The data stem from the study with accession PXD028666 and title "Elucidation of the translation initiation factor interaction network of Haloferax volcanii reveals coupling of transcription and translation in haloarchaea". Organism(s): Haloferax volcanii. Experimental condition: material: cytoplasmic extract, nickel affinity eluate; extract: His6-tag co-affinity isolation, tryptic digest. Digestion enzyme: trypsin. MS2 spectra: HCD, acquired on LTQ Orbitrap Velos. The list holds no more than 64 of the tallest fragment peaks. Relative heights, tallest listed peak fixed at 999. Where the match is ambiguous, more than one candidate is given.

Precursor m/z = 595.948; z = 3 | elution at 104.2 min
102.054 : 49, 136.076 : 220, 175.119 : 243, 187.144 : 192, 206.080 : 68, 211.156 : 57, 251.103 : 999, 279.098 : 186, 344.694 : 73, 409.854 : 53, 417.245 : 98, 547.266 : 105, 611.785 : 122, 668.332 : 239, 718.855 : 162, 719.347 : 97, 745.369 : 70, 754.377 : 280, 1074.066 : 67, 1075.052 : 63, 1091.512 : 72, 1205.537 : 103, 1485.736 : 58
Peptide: DYATVE[Methyl]EFERDLER, probability 0.45
Precursor neutral mass: 1784.822 Da
Peak identities: [(175.119, "y1"), (417.245, "y3"), (344.694, "y5++"), (547.266, "y8++"), (668.332, "y10++"), (718.855, "y11++"), (754.377, "y12++"), (279.098, "b2"), (745.369, "y12-H2O++"), (251.103, "a2"), (102.054, "imm. E"), (136.076, "imm. Y")]